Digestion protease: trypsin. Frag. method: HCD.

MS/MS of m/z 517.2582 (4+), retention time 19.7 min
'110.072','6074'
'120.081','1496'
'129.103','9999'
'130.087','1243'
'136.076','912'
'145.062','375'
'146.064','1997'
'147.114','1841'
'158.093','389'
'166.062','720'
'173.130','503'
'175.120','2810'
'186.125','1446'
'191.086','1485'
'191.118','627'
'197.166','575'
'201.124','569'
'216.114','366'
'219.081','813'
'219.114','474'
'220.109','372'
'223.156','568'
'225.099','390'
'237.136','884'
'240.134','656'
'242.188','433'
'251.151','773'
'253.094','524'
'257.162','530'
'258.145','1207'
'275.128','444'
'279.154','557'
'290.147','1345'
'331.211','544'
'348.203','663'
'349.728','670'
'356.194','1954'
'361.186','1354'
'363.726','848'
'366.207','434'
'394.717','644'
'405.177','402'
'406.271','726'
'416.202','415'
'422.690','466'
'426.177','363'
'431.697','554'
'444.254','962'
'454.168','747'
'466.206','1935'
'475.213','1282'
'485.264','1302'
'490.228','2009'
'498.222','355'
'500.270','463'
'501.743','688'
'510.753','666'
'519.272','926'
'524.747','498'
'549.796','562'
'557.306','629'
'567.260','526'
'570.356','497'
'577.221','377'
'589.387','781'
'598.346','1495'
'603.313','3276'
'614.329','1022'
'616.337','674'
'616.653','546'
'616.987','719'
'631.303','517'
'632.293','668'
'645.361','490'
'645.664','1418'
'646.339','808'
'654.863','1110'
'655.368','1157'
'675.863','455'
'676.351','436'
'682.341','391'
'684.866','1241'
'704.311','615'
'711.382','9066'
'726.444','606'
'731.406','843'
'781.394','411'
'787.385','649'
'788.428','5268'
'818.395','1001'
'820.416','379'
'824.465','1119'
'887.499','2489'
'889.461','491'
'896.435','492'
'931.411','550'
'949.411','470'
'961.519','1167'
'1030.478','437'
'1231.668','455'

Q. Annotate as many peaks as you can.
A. 175.120 -> y1+, 361.186 -> y3+, 490.228 -> y4+, 603.313 -> y5+, 731.406 -> y6+, 366.207 -> y6++, 788.428 -> y7+, 394.717 -> y7++, 887.499 -> y8+, 444.254 -> y8++, 1231.668 -> y12+, 616.337 -> y12++, 684.866 -> y13++, 616.653 -> y18+++, 645.664 -> y19+++, 219.081 -> b2+, 631.303 -> b19+++, 158.093 -> y1-NH3+, 675.863 -> y13-H2O++, 676.351 -> y13-NH3++, 191.086 -> a2+, 240.134 -> GTV-H2O internal, 258.145 -> GTV internal, 110.072 -> immonium H, 616.987 -> y18+++ isotope

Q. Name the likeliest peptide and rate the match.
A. MSGGDHIHSGTVVGKLEGER
Confidence in the match: 0.99
Probable second peptide in the scan: KLPIHHIPGPEGVR [z=3] - 242.188 -> b2+, 331.211 -> y3+, 557.306 -> y5+, 589.387 -> b5+, 614.329 -> y6+, 711.382 -> y7+, 726.444 -> b6+, 824.465 -> y8+, 961.519 -> y9+